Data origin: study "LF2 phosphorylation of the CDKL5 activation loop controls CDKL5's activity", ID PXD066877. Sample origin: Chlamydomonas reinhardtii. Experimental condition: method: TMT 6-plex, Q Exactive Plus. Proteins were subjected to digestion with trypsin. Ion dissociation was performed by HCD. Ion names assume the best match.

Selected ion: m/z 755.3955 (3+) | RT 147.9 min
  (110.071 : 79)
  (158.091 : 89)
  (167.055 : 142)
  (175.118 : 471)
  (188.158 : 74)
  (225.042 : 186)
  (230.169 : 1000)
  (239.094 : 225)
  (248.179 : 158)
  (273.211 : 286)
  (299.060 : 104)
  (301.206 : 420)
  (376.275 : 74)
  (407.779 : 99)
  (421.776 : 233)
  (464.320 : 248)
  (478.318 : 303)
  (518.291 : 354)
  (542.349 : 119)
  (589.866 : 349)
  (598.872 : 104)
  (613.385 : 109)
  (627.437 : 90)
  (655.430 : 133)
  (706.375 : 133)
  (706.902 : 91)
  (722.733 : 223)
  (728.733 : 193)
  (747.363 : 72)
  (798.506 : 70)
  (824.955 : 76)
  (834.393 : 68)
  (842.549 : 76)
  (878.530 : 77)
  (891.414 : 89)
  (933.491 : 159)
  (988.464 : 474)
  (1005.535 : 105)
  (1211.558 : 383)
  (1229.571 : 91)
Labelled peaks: 158.091 (y1-NH3+), 175.118 (y1+), 230.169 (intact tag), 273.211 (a1+), 301.206 (b1+), 421.776 (b4++), 478.318 (b5++), 518.291 (y4+), 542.349 (PSK[TMT6plex] internal), 589.866 (b8-H3PO4++), 655.430 (PSK[TMT6plex]L internal), 722.733 (prec-H3PO4+++), 747.363 (y7+), 824.955 (b14-H3PO4++), 834.393 (y8+), 842.549 (b4+), 891.414 (y9+), 933.491 (y17-H3PO4++), 988.464 (y10+), 1211.558 (y13-H3PO4+)
Peptide matches: {"[TMT6plex]-APSK[TMT6plex]LPGS[Phospho]PGSGGDTLER": "99%"}
Molecular formula: C88[13C]8H161N24[15N]2O34P
Calculated monoisotopic mass: 2263.1615 Da
Matched intensity: 69%
Cleavages seen: 9 of 17
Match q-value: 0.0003
Protein match: Protein kinase domain-containing protein (CHLRE_10g434500v5, A0A2K3DA31)
Organism: Chlamydomonas reinhardtii
Stretches of unproven order: P2-K4, P6-S8, G12-D14, T15-E17